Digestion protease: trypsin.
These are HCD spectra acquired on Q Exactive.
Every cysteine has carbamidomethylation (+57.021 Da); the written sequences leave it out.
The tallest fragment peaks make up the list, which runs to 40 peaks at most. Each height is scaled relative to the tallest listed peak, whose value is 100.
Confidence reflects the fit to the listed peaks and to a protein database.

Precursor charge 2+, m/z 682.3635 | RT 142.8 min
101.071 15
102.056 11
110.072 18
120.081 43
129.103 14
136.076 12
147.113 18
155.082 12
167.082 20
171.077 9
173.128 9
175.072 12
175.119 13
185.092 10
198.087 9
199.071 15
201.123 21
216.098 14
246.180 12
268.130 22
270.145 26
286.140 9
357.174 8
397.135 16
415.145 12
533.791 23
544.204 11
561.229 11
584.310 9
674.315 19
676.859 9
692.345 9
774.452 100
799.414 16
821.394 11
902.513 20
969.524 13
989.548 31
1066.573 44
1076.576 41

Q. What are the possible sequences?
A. {"SSLSSQPLELFR": "99%"}

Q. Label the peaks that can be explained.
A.
m/z 101.071: immonium Q
m/z 102.056: immonium E
m/z 120.081: immonium F
m/z 175.072: b_2
m/z 175.119: y_1
m/z 270.145: b_3-H2O
m/z 357.174: b_4-H2O
m/z 774.452: y_6
m/z 902.513: y_7
m/z 989.548: y_8
m/z 1076.576: y_9

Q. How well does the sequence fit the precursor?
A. Calculated m/z: 682.3644; error: -1.4 ppm.

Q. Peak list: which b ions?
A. b2.

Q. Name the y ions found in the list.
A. y1, y6, y7, y8 and y9.